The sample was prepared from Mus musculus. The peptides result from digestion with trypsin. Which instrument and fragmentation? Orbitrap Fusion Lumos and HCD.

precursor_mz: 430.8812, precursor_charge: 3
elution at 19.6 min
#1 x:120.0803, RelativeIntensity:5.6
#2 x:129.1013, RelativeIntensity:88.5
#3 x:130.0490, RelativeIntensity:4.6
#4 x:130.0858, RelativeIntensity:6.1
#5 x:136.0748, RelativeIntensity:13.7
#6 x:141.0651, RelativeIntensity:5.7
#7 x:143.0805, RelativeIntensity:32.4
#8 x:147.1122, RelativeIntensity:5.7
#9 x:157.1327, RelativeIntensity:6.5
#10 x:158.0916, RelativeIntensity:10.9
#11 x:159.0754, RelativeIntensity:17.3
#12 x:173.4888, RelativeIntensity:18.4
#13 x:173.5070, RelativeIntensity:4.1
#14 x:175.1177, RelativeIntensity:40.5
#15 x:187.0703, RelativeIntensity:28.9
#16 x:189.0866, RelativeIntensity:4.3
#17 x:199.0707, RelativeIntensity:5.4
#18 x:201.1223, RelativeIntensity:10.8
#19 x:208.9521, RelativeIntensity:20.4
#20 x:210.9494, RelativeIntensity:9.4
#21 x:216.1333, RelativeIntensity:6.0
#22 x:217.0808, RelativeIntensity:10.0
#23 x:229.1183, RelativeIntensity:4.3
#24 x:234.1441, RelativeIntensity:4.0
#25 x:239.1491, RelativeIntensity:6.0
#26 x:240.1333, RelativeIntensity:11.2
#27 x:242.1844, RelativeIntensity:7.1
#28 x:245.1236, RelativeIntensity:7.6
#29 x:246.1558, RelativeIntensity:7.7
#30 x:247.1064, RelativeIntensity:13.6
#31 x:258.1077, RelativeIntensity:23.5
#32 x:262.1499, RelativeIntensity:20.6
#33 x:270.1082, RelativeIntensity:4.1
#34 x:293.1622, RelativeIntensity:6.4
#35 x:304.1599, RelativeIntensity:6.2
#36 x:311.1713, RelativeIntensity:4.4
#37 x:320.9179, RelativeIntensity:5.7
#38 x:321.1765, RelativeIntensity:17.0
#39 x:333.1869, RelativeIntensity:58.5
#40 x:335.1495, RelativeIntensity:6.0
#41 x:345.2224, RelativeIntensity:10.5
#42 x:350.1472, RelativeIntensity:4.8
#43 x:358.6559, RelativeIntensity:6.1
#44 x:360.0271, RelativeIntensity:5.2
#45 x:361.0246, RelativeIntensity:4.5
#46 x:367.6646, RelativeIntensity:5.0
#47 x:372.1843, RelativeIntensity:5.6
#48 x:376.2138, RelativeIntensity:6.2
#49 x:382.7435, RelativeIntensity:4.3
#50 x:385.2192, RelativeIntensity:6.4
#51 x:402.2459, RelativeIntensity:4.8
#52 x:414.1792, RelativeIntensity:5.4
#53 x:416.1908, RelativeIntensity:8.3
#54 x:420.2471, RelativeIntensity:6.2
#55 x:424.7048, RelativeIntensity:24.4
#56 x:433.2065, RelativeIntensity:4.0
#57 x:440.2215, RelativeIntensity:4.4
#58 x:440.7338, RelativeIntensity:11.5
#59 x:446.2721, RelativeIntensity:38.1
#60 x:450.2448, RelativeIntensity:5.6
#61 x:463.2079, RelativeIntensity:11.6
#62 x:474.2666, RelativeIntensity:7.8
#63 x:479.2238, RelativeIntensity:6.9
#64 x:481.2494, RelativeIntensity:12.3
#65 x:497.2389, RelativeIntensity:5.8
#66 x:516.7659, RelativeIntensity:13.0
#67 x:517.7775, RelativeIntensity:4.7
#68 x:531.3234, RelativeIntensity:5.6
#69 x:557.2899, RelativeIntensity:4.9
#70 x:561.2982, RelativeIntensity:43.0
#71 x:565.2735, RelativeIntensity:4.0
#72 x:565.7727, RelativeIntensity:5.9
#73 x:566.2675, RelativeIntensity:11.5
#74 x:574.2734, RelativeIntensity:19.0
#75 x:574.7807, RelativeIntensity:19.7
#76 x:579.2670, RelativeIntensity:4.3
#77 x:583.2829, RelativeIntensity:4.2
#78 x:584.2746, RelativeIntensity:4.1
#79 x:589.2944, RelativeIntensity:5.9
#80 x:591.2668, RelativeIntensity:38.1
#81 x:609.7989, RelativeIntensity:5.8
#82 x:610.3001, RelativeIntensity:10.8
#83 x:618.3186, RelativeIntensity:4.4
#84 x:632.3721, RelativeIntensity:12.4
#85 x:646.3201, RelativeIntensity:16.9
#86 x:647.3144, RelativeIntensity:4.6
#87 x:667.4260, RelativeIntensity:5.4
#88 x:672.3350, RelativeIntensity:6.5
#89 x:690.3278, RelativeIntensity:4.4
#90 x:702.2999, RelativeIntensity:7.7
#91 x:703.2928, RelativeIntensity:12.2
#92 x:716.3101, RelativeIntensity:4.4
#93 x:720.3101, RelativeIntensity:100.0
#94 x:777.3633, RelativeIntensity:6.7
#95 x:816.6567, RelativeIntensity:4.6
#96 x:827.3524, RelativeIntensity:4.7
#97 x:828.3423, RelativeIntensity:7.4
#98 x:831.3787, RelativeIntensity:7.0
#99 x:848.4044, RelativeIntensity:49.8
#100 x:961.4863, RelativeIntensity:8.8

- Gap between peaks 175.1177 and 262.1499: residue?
  The gap is 87.0322, which matches serine (S), residue mass 87.0320.

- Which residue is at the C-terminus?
  Arginine, R.

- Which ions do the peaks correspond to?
  120.0803 [b2-H2O^2] | 158.0916 [y1-NH3] | 175.1177 [y1] | 239.1491 [b2-H2O] | 240.1333 [b2-NH3] | 245.1236 [y2-NH3] | 262.1499 [y2] | 311.1713 [b3-NH3] | 333.1869 [y3] | 385.2192 [b4] | 414.1792 [b8-H2O^2] | 446.2721 [y4] | 497.2389 [b5-NH3] | 561.2982 [y5] | 583.2829 [b6-H2O] | 584.2746 [b6-NH3] | 672.3350 [y6-H2O] | 777.3633 [y7] | 827.3524 [b8-H2O] | 828.3423 [b8-NH3]

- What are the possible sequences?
  QKAGESEDLASR [99%]
Probable second peptide in the scan: AADALKEQQC[Carbamidomethyl]R [z=3] - 143.0805 [b2] | 258.1077 [b3] | 335.1495 [y2] | 463.2079 [y3] | 591.2668 [y4] | 720.3101 [y5] | 848.4044 [y6] | 961.4863 [y7]